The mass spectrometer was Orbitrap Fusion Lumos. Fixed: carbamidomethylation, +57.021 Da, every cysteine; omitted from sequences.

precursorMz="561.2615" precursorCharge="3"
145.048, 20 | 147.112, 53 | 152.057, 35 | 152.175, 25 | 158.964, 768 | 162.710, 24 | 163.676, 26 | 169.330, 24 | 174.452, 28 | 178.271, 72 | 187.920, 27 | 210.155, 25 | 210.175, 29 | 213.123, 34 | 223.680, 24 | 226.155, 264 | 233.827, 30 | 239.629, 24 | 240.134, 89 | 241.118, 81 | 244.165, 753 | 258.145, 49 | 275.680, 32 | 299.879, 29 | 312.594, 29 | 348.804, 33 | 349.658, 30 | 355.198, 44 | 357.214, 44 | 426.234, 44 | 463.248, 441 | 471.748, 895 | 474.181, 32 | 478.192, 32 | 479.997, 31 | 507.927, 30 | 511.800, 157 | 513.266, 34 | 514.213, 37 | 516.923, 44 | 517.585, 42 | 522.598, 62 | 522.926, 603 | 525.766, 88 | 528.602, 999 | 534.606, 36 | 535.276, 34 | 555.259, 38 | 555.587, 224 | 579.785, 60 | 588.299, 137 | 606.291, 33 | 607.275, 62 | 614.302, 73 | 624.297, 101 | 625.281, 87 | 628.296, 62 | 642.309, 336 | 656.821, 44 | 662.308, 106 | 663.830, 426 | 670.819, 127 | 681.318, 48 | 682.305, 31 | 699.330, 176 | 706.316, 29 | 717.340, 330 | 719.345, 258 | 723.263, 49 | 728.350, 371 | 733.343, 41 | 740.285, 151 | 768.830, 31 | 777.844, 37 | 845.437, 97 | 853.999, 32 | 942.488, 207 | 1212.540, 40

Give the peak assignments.
147.11 is y1 +K, 244.17 is y2 +P, 588.30 is y5 +TNE, 717.34 is y6 +E, 845.44 is y7 +K, 942.49 is y8 +P, 471.75 is y8++, 579.79 is y10++ +SE, 258.15 is b2 +KE, 357.21 is b3 +V, 740.29 is b6 +S(+79.97)SE, 226.16 is y2-H2O, 355.20 is y3-H2O, 699.33 is y6-H2O, 614.30 is y11-H3PO4++, 663.83 is y12-H3PO4++, 728.35 is y13-H3PO4++, 768.83 is y13-NH3++, 240.13 is b2-H2O, 241.12 is b2-NH3, 426.23 is b4-H3PO4, 513.27 is b5-H3PO4, 642.31 is b6-H3PO4, 723.26 is b6-NH3, 670.82 is b12-H3PO4++, 719.35 is b13-H3PO4++, 528.60 is parent-H3PO4+++, 555.26 is parent-H2O+++, 555.59 is parent-NH3+++, 474.18 is ETNE internal

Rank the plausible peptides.
KEVS(+79.97)SEPKETNEPK
Probability correct: 95%

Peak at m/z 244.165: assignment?
The peak at m/z 244.165 is y2: the last 2 residues (PK), charge 1+.

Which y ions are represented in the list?
y1, y2, y5, y6, y7, y8 and y10.